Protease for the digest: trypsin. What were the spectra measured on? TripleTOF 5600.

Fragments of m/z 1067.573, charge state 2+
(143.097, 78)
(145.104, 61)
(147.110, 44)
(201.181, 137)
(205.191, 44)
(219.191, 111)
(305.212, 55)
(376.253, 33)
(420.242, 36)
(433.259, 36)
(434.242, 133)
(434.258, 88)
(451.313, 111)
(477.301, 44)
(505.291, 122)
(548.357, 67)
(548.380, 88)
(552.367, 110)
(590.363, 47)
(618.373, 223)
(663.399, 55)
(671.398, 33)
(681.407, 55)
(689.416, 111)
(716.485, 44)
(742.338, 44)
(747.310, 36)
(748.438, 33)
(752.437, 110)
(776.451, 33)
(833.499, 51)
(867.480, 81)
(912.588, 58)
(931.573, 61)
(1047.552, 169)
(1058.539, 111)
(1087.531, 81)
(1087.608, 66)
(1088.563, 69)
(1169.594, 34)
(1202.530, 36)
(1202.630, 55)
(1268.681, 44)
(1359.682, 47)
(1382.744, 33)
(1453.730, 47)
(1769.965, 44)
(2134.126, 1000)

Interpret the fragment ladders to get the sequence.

For the precursor at m/z 1067.573 in charge state 2+, the neutral mass is 2133.131 Da.

y ions: C-terminus first, starting mass water plus a proton (19.018):
y1 451.313: +432.295 = K(+304.21)
y2 552.367: +101.054 = T
y3 681.407: +129.040 = E
y4 752.437: +71.030 = A
y5 867.480: +115.043 = D
From the last y ion to the intact peptide (MH+): 1266.66 = a gap, not read here

Starting from a proton (1.007), the b series reads from the N-terminus:
b1 434.258: +433.251 = E with the terminal +304.21
b2 505.291: +71.033 = A
b3 618.373: +113.082 = L/I
b4 689.416: +71.043 = A
b5 776.451: +87.035 = S
b ion 1047.552: +271.101 = a gap, not read here

The complement of y 867.480 lies 220.11 from b 1047.552: a gap, not read here

What the steps support is [iTRAQ8plex]-EALAS<271.101><220.11>DAETK[iTRAQ8plex]; they leave the rest open. I and L are not distinguished.

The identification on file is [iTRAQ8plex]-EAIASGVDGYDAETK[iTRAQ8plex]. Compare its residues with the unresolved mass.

271.101 = GVD (calculated 271.117)
220.11 = GY (calculated 220.085)
The peptide's calculated mass is 2133.105 Da.

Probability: 0.99
Labelled peaks:
305.212,tag ion
434.258,b1
451.313,y1
477.301,a2
505.291,b2
552.367,y2
618.373,b3
663.399,y3-H2O
671.398,b4-H2O
681.407,y3
689.416,b4
752.437,y4
776.451,b5
867.480,y5
1047.552,b8
1058.539,parent-H2O^2
1453.730,b12